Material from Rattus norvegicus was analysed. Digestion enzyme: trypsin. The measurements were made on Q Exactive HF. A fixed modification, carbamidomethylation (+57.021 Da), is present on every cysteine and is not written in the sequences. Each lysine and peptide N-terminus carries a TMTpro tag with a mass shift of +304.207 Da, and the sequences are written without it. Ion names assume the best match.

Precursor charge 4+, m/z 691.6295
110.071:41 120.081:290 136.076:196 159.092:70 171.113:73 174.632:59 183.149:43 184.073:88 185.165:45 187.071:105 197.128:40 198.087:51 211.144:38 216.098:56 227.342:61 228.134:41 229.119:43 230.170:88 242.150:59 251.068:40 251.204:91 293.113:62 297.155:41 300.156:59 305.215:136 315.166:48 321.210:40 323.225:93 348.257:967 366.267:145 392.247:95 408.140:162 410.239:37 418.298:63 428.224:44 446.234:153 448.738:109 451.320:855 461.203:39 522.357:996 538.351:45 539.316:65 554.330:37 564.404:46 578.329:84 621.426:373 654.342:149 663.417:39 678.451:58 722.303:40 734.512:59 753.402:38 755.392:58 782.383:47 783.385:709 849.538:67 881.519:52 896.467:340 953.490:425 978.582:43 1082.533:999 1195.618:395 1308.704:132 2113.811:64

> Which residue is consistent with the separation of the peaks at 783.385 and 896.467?
Here the gap is 113.082, a match for leucine or isoleucine (L/I) with its residue mass of 113.084.

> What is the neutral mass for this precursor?
That works out to 2762.489 Da: (m/z − 1.00728) × 4.

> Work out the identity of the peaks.
b7 at 1082.53 | y2 at 522.36 | y1 at 451.32 | b4 at 783.39 | b6 at 953.49 | b8 at 1195.62 | y3 at 621.43 | b5 at 896.47 | immonium F at 120.08 | immonium Y at 136.08 | int. YED at 408.14 | b3 at 654.34 | tag ion at 305.22 | b9 at 1308.70 | int. GE at 187.07 | b1 at 392.25 | int. LG at 171.11 | y5 at 849.54 | b2 at 539.32 | int. YE at 293.11 | int. ELG at 300.16 | y4 at 734.51 | int. IQ at 242.15 | a4 at 755.39 | int. QS at 216.10 | int. QS-H2O at 198.09 | int. QSV at 315.17 | int. DL at 229.12 | y6 at 978.58 | int. QSV-H2O at 297.16

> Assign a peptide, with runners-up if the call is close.
SFDELGEIIQSVYEDLVAK (secure)